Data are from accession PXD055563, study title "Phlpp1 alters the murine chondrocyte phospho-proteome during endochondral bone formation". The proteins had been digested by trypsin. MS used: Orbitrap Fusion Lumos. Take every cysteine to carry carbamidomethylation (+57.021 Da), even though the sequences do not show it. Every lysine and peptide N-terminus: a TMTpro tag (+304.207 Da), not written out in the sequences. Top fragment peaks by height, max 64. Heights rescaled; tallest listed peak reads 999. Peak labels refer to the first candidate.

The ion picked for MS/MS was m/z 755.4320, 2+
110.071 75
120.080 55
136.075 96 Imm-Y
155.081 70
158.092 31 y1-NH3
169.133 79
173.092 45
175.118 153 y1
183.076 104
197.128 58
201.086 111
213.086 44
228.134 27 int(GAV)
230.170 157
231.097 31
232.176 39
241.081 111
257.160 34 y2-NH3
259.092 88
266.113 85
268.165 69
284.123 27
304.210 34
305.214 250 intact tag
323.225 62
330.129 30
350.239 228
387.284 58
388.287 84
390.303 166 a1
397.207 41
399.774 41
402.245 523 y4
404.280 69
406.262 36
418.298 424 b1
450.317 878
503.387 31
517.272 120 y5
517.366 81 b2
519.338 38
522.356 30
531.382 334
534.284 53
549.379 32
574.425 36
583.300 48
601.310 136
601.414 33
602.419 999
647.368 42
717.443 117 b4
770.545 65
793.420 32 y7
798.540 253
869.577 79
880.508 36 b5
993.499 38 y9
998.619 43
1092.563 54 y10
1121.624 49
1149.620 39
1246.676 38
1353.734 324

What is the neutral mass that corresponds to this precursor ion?
1508.849 Da, which is the difference m/z − 1.00728 multiplied by 2.

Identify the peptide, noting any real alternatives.
IVAEYLN[Deamidated]GAVR - confident

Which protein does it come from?
Large ribosomal subunit protein mL43 (Mrpl43, Q99N89), residues 75 to 85.

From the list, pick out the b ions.
b1, b2, b4 and b5.

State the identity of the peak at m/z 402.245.
The signal at m/z 402.245 is annotated y4: the last 4 residues (GAVR), charge 1+.